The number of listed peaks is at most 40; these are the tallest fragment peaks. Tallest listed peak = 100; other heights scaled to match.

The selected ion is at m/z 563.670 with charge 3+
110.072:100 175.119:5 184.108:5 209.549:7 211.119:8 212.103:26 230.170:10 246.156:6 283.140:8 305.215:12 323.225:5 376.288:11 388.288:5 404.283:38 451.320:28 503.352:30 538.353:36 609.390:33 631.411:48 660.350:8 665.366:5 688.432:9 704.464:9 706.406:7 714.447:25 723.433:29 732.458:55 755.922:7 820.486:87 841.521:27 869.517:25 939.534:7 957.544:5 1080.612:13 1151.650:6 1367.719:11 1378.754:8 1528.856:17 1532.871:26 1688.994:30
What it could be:
#1 [TMTpro]-VVQTHPNASK[TMTpro]: near certain
Molecular formula: C62[13C]14H127N17[15N]4O21
Backbone bonds with an ion: 9 of 9
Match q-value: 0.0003
Protein: protein-histidine N-methyltransferase (SETD3, A0A9F2WDZ5)
Organism: Python bivittatus
Order not shown by the fragments: none
Peaks accounted for:
110.072  imm H
184.108  PN-CO internal
212.103  PN internal
283.140  PNA internal
305.215  cleaved tag
376.288  a1
404.283  b1
451.320  y1
503.352  b2
538.353  y2
609.390  y3
631.411  b3
704.464  a4
706.406  y4-NH3
714.447  b4-H2O
723.433  y4
732.458  b4
820.486  y5
841.521  a5
869.517  b5
939.534  y6-H2O
957.544  y6
1080.612  b7
1151.650  b8
1688.994  prec

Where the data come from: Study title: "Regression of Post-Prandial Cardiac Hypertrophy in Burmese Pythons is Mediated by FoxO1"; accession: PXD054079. The sample under study is from Python bivittatus. Experimental condition: material: heart ventricle tissue; mixed: pooled feeding timepoints (TMT multiplex). The peptides come from proteins digested with trypsin. Acquisition instrument: Q Exactive HF-X. Multiply charged fragments may be listed at their singly charged m/z, since the data were charge-deconvoluted.